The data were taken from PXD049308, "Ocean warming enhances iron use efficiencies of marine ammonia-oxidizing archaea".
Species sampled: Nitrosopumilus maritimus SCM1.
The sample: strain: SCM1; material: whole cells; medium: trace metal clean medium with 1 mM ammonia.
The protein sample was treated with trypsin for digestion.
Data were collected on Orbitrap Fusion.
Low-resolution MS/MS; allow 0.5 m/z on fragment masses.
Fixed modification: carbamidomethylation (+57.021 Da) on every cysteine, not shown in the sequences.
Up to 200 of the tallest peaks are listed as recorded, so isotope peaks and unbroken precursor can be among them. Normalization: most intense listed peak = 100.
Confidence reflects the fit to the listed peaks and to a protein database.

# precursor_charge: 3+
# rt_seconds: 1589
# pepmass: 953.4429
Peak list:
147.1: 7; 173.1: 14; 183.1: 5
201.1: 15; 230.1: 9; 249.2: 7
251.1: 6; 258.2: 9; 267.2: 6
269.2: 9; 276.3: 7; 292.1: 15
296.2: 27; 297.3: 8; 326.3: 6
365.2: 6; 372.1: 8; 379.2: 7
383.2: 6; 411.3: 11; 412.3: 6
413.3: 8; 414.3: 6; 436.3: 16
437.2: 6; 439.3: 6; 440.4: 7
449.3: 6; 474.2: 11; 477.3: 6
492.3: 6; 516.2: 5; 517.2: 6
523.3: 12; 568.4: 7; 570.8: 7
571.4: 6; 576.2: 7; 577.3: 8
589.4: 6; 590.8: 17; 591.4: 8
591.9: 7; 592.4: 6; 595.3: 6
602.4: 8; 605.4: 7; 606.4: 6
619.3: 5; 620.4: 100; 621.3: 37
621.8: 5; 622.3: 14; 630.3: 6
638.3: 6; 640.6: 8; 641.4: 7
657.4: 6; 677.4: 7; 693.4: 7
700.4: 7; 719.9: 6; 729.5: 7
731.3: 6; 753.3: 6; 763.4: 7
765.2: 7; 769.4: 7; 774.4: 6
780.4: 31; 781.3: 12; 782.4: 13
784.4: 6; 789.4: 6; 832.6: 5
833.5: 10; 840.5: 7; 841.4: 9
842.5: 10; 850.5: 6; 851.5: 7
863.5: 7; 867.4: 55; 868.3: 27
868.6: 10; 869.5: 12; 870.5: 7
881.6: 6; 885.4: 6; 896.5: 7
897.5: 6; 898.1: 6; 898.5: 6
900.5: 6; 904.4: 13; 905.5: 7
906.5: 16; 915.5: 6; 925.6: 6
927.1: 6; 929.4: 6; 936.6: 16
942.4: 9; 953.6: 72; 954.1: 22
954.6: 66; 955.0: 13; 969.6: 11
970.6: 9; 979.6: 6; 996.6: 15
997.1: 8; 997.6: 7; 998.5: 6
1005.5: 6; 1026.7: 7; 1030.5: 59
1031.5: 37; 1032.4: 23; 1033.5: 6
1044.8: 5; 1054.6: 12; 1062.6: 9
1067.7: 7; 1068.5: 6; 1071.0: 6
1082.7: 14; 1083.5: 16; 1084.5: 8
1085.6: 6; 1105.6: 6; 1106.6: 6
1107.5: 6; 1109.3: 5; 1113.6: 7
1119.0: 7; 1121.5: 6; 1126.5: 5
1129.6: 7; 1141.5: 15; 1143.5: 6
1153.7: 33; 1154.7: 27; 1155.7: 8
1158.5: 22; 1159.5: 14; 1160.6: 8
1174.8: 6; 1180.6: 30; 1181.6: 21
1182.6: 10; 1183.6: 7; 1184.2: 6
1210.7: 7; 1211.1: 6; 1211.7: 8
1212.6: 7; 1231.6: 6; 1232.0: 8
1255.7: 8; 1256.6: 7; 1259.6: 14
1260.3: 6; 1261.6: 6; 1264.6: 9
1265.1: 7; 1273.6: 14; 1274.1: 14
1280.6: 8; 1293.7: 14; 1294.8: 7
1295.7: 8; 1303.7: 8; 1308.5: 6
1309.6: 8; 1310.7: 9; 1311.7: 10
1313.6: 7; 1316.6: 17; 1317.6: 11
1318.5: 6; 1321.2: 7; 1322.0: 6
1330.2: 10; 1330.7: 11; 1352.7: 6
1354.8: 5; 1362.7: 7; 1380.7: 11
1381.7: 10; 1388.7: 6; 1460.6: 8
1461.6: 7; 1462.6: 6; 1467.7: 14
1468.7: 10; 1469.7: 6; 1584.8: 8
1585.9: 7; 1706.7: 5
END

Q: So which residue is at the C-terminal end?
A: K (lysine).

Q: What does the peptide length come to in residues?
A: It contains 26 residues.

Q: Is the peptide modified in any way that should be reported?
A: None to report.

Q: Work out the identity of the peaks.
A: 147.1 [y1 +K], 276.3 [y2 +E], 436.3 [y3 +C], 523.3 [y4 +S], 620.4 [y5 +P], 780.4 [y6 +C], 867.4 [y7 +S], 1030.5 [y8 +Y], 1158.5 [y9 +Q], 1259.6 [y10 +T], 1316.6 [y11 +G], 1460.6 [y13 +GS], 774.4 [y14²⁺ +S], 1071.0 [y20²⁺], 201.1 [b2 +VT], 477.3 [b4 +LY], 605.4 [b5 +Q], 832.6 [b7 +LN], 969.6 [b8 +H], 1082.7 [b9 +L], 1153.7 [b10 +A], 1210.7 [b11 +G], 1311.7 [b12 +T], 996.6 [b19²⁺], 1141.5 [y9-NH3], 936.6 [y18-H2O²⁺], 183.1 [b2-H2O], 296.2 [b3-H2O], 1293.7 [b12-H2O], 173.1 [a2], 577.3 [b10²⁺ or a5], 437.2 [y3 13C], 621.3 [y5 13C], 781.3 [y6 13C], 868.3 [y7 13C], 970.6 [b8 13C], 1031.5 [y8 13C], 1154.7 [b10 13C], 1159.5 [y9 13C], 1317.6 [y11 13C], 1461.6 [y13 13C]

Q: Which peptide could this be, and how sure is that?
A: VTLYQLNHLAGTSGSGTQYSCPSCEK
Assignment confidence: confident, 99%

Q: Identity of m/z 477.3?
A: m/z: 477.3 | Ion: b4 | Description: the first 4 residues (VTLY), charge 1+

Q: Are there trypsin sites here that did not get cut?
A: No missed cleavages.

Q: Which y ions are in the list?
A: y1, y2, y3, y4, y5, y6, y7, y8, y9, y10, y11, y13, y14 and y20.

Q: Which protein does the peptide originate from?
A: DNA primase large subunit PriL (priL, A9A556), residues 289 to 314.